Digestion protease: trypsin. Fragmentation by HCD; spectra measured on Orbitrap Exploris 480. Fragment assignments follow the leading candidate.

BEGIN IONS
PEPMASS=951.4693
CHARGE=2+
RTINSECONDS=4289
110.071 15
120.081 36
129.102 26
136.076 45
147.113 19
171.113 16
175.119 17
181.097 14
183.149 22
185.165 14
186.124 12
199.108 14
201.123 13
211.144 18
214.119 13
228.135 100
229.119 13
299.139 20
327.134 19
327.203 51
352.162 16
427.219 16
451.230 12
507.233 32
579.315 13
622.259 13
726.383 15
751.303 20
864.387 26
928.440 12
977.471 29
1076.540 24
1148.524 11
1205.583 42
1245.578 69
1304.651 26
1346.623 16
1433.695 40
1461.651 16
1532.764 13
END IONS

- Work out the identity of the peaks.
  175.12 is y1 +R; 507.23 is y5; 622.26 is y6 +D; 751.30 is y7 +E; 864.39 is y8 +L; 977.47 is y9 +L; 1076.54 is y10 +V; 1205.58 is y11 +E; 1304.65 is y12 +V; 1433.70 is y13 +E; 1532.76 is y14 +V; 352.16 is b4-H2O; 451.23 is b5-H2O; 427.22 is internal PTVE

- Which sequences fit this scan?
  GNPTVEVEVLLEDGSMGR (0.99)
Another precursor seems to contribute: INVLDTPGYSDFFGEVK, 2+, precursor 950.97. Ions: 147.11 is y1; 228.14 is b2; 327.20 is b3; 579.32 is y5; 726.38 is y6; 928.44 is y8; 1148.52 is y10; 1245.58 is y11; 1346.62 is y12; 1461.65 is y13